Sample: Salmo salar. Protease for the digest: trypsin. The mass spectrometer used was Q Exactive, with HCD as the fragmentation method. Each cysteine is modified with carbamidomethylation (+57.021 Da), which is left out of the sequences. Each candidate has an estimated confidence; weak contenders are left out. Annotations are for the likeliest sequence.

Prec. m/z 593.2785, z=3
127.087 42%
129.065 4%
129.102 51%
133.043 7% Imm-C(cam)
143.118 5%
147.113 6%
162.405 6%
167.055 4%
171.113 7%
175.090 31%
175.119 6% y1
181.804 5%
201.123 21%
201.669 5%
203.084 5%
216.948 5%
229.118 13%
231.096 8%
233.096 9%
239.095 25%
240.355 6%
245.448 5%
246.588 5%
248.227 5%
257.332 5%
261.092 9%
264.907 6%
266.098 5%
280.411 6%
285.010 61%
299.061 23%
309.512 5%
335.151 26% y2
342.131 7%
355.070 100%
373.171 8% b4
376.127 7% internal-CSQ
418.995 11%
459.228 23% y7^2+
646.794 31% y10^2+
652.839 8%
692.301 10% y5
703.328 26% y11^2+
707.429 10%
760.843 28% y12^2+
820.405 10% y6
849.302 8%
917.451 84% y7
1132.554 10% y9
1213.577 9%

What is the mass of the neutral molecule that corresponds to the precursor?
1776.814 Da, i.e. (m/z − 1.00728) × 3.

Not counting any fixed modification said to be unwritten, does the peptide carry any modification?
No modification to report.

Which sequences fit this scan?
SGIDICSQPKEVECR - high

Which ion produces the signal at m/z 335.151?
It is y2 at m/z 335.151: the last 2 residues (CR), charge 1+.

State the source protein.
LOW QUALITY PROTEIN: mucin-2 (LOC106592222, A0ABM3CDV4), residues 1408 to 1422 (not unique: other genes encoding it, 1).

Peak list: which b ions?
b4.